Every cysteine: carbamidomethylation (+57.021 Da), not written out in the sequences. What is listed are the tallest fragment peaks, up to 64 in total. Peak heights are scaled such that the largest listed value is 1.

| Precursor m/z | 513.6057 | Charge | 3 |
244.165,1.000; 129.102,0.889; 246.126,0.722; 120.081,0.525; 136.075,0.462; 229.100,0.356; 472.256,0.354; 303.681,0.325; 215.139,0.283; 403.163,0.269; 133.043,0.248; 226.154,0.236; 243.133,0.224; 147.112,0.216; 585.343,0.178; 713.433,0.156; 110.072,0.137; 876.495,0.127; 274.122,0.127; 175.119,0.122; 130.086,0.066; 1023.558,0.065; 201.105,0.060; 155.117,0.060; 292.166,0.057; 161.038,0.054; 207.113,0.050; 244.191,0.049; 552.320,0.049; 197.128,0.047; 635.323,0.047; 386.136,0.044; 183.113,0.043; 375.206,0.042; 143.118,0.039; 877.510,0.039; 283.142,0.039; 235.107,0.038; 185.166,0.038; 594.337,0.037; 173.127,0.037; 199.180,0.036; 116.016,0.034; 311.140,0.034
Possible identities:
- CLELFYKLPMPK (prob. 90%)
Mods: only the fixed ones | Chemical formula: C73H115N15O17S2 | Theoretical neutral mass: 1537.8037 Da | Bonds covered: 10 of 11 | Residues whose order the peaks leave open: C1-L2
Explained peaks:
m/z 147.112: y1+
m/z 244.165: y2+
m/z 375.206: y3+
m/z 472.256: y4+
m/z 585.343: y5+
m/z 713.433: y6+
m/z 876.495: y7+
m/z 1023.558: y8+
m/z 274.122: b2+
m/z 403.163: b3+
m/z 129.102: y1-H2O+
m/z 130.086: y1-NH3+
m/z 226.154: y2-H2O+
m/z 133.043: a1+
m/z 246.126: a2+
m/z 201.105: int(PM-CO)
m/z 215.139: int(LE-CO)
m/z 229.100: int(PM)
m/z 243.133: int(LE)
m/z 283.142: int(FY-CO)
m/z 292.166: int(YK)
m/z 311.140: int(FY)
m/z 552.320: int(LFYK)
m/z 120.081: immonium F
m/z 136.075: immonium Y

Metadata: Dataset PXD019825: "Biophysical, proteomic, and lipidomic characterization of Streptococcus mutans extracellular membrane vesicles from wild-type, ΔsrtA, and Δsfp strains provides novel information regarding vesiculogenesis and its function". Origin (species): Streptococcus mutans serotype C. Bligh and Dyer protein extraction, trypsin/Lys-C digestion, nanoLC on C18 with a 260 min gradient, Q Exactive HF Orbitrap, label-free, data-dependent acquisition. Protease for the digest: trypsin. Instrument | Q Exactive HF.